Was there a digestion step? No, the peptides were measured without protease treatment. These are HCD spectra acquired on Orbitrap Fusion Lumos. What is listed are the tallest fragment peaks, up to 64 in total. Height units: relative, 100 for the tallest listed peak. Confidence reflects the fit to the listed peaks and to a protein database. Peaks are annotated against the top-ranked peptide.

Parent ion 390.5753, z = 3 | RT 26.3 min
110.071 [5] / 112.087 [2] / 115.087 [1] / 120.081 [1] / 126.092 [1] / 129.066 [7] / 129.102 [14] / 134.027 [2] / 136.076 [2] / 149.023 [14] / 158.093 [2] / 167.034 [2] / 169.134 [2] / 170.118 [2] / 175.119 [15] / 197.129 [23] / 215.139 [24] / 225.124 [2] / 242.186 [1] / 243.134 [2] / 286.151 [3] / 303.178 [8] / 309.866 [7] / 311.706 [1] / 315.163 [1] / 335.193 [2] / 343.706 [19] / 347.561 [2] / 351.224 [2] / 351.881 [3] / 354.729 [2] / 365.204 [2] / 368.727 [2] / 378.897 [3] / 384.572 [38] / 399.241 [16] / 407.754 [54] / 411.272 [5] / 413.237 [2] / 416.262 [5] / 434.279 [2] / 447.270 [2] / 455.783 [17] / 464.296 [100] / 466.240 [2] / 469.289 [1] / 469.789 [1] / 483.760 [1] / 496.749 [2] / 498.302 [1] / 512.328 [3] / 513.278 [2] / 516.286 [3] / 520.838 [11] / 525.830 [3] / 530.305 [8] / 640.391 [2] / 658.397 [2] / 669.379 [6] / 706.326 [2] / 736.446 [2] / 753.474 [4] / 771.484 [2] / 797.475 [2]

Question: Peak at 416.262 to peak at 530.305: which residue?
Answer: Peak-to-peak difference 114.043; matches asparagine (N), residue mass 114.043.

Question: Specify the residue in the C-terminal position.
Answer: Arginine, written R.

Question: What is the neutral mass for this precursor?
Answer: Evaluating 3 × (m/z − 1.00728) gives 1168.704 Da.

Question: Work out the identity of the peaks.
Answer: immonium R-NH3 (112.087), y1-NH3 (158.093), y1 (175.119), a2 (215.139), b2-H2O (225.124), internal-LK (242.186), b2 (243.134), y2-NH3 (286.151), y2 (303.178), y7³⁺ (309.866), b5-H2O²⁺ (311.706), y5-NH3²⁺ (335.193), y5²⁺ (343.706), y8³⁺ (347.561), b6-H2O²⁺ (368.727), prec-H2O³⁺ (384.572), y6²⁺ (407.754), y3 (416.262), y7-NH3²⁺ (455.783), y7²⁺ (464.296), b8²⁺ (498.302), y8-NH3²⁺ (512.328), y4-NH3 (513.278), y8²⁺ (520.838), y4 (530.305), y5-NH3 (669.379), b6-H2O (736.446), y6-NH3 (797.475)

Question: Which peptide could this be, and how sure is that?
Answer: EILKRNIQR
Match confidence: 0.99
Could also be: nothing close